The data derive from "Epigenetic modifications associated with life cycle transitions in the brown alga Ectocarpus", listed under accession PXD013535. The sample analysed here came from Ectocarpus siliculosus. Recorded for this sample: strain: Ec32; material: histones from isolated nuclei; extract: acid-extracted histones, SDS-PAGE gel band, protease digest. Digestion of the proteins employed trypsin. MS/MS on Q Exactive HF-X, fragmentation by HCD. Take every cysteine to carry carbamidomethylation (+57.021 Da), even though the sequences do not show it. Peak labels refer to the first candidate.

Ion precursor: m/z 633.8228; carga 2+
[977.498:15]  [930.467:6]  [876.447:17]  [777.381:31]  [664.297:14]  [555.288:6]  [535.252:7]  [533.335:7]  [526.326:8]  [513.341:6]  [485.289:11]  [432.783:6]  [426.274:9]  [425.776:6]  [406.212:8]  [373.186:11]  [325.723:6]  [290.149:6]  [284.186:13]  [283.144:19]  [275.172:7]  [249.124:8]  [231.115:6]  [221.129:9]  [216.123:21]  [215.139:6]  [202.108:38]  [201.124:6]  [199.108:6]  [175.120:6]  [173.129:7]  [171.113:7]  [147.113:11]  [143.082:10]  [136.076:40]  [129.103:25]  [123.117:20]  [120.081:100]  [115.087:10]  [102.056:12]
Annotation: 147.113 y1 | 275.172 y3 | 406.212 y4 | 535.252 y5 | 664.297 y6 | 777.381 y7 | 876.447 y8 | 977.498 y9 | 143.082 b2 | 290.149 b3 | 129.103 y1-H2O | 201.124 y2-NH3 | 373.186 b4-H2O | 115.087 a2 | 221.129 internal-FT-CO | 231.115 internal-FT-H2O | 249.124 internal-FT | 102.056 immonium E | 120.081 immonium F
Top hit: AAFTVLEEMGAK (confidence 99%)
Modifications: none
Elemental formula: C56H91N13O18S
Mass error: -1.2 ppm
Bond coverage: 9 of 11
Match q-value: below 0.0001
Source protein: Uncharacterized protein (Esi_0006_0221, D8LQP1)
Protein positions: 195-206
Organism: Ectocarpus siliculosus
Residues whose order the peaks leave open: G10-A11